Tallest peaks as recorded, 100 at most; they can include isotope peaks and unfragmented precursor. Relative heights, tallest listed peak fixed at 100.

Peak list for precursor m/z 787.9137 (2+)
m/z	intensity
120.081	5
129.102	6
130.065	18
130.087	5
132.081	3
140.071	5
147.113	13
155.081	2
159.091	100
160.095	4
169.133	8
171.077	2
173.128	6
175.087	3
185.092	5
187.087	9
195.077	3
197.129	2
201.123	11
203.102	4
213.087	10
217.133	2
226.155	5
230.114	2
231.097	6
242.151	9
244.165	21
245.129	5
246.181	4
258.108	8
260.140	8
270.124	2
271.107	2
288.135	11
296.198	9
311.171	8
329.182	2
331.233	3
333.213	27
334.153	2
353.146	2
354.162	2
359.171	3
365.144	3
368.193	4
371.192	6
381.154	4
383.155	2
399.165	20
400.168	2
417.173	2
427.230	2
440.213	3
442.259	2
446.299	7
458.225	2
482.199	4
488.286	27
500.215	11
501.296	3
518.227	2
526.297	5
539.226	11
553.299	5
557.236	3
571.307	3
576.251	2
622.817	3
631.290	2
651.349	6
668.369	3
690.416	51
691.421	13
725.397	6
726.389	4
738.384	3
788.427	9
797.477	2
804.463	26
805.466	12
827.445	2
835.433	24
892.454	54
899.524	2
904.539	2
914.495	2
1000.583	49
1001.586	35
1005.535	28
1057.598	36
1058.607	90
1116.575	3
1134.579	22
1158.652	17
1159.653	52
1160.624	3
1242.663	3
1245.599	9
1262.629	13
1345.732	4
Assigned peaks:
- W immonium, 159.09
- y6, 690.42
- y9, 1000.58
- y10, 1057.60
- y9 iso1, 1001.59
- y3, 333.21
- y7, 804.46
- b3-H2O, 399.17
- y11, 1158.65
- y1, 147.11
- y6 iso1, 691.42
- y7 iso1, 805.47
- b4-H2O, 500.22
- b2-H2O, 213.09
- internal PVN, 311.17
- y4, 446.30
- b2, 231.10
- y1-H2O, 129.10
- F immonium, 120.08
- y1-NH3, 130.09
- internal GPVN, 368.19
- y2, 246.18
- W immonium iso1, 160.10
- a2, 203.10
- b5-H2O, 557.24
- internal NPF, 359.17
- b3, 417.17
- b3-H2O iso1, 400.17
- b4, 518.23
Best candidate: ETWTGPVNPFISVK (high)
Modifications: none
Calculated monoisotopic mass: 1573.8140 Da
Explained intensity: 44%
Cleavages seen: 10 of 13
Protein's organism: Sordaria macrospora
Order not shown by the fragments: E1-T2, P6-V7, P9-F10
Probably co-isolated: LSIQELGPSYPFPK (2+), giving b2 201.12, y2 244.17, y4 488.29, b5 571.31, y5 651.35, y6 738.38, y7 835.43, y8 892.45, y9 1005.54, y10 1134.58

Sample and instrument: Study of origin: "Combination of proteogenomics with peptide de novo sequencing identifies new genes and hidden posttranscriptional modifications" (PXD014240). Sample from Sordaria macrospora. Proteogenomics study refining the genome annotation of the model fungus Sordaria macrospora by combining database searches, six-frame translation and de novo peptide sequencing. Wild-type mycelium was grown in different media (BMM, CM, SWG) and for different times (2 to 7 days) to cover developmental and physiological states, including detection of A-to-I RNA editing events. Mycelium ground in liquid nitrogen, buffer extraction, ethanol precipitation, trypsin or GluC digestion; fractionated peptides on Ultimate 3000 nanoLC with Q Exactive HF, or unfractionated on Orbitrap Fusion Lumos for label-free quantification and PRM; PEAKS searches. The sample: strain: R19027 (wild type); genotype: wild type; genome: PRJNA391581; material: mycelium; time: 7 days; medium: BMM liquid medium; method: trypsin digestion, pH 8. Protease used: trypsin.